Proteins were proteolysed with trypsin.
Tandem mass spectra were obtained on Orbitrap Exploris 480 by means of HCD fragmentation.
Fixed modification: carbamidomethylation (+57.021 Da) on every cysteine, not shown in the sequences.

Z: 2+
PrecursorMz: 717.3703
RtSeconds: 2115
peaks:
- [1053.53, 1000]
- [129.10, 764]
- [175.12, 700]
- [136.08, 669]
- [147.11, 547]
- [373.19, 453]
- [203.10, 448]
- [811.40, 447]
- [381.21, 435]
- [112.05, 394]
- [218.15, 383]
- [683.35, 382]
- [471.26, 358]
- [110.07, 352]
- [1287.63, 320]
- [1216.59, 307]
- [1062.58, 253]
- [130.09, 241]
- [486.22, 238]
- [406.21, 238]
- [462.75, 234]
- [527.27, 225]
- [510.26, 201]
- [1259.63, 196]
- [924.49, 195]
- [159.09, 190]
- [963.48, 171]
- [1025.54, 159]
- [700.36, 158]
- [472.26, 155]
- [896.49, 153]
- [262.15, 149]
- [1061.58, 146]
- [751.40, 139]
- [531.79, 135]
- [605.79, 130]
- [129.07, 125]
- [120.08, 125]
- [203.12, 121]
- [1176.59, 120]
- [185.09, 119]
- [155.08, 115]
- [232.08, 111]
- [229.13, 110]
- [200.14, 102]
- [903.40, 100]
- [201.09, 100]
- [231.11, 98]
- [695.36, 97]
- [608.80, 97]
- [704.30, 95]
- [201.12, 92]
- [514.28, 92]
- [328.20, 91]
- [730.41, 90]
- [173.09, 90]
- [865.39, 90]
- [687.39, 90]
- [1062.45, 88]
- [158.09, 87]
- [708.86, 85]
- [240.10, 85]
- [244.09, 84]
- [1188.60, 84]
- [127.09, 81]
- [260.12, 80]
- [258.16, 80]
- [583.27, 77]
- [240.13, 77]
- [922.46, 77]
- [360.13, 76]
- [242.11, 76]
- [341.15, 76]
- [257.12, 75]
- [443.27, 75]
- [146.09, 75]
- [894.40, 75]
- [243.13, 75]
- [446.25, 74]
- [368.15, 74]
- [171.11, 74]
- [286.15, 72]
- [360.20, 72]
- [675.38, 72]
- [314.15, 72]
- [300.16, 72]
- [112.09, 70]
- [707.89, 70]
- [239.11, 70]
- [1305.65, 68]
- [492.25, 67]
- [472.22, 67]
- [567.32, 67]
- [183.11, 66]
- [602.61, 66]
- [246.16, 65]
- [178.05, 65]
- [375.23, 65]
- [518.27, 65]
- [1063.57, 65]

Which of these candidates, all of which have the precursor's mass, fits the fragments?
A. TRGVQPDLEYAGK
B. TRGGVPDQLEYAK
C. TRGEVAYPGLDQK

TRGGVPDQLEYAK, listed as B. Counting the matched b and y ions gives 4 for A, 19 for B and 4 for C.

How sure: 0.99
What each peak is: b(10) at 1053.53 | y(1)-H2O at 129.10 | imm. Y at 136.08 | y(1) at 147.11 | b(8) at 811.40 | y(3) at 381.21 | y(2) at 218.15 | b(7) at 683.35 | b(5) at 471.26 | b(12) at 1287.63 | b(11) at 1216.59 | y(1)-NH3 at 130.09 | int(DQLE) at 486.22 | b(8)^2 at 406.21 | b(9)^2 at 462.75 | b(10)^2 at 527.27 | y(4) at 510.26 | a(12) at 1259.63 | b(9) at 924.49 | y(8) at 963.48 | a(10) at 1025.54 | a(9) at 896.49 | y(6) at 751.40 | y(11) at 1176.59 | y(2)-H2O at 200.14 | b(11)^2 at 608.80 | y(2)-NH3 at 201.12 | parent-NH3^2 at 708.86 | int(DQ) at 244.09 | a(11) at 1188.60 | b(2) at 258.16 | int(PDQLE) at 583.27 | int(PDQ) at 341.15 | a(5) at 443.27 | int(LE) at 243.13 | imm. R-NH3 at 112.09 | y(4)-H2O at 492.25 | b(10)-H2O^2 at 518.27